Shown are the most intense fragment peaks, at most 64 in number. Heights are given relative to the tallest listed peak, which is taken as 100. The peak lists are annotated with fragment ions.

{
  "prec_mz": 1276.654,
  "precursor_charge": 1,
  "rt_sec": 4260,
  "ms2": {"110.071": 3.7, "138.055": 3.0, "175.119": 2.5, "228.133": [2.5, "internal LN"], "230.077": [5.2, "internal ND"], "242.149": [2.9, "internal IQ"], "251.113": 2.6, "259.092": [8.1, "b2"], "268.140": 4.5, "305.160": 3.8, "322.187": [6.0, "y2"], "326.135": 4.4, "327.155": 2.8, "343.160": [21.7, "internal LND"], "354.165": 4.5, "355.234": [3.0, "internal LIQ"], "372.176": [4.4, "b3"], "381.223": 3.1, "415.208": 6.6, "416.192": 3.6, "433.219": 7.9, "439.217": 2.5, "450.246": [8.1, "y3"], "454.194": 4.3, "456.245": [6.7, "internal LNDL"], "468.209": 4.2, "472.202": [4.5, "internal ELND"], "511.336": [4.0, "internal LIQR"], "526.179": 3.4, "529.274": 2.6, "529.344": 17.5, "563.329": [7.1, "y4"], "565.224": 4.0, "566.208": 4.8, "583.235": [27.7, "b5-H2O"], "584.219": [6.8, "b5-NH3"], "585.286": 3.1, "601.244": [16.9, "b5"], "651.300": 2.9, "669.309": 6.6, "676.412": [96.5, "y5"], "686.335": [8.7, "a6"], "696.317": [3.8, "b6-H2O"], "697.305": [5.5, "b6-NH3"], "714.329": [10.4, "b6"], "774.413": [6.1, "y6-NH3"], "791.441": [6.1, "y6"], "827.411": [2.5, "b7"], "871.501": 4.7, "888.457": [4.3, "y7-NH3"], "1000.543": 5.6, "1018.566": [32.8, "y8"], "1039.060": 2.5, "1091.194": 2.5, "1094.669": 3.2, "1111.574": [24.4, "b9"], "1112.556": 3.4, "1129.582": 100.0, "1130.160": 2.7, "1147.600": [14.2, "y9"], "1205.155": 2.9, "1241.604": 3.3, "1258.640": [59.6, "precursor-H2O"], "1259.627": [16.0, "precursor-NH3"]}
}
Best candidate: EELNDLIQRF (prob. 0.99)
Molecular formula: C56H89N15O19; Theoretical neutral mass: 1275.6459 Da; Backbone bonds with an ion: 9 of 9; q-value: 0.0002; Protein's organism: Homo sapiens; Residues whose order the peaks leave open: none

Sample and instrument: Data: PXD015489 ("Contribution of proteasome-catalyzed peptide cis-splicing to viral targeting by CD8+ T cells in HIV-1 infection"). Source organism: Homo sapiens. The sample: strain: C8166; material: T cell line cells; treatment: uninfected; extract: HLA class I-bound peptides (W6/32 immunoprecipitation). A protease was not used on the sample before the peptides were measured. These spectra were measured on Orbitrap Fusion Lumos.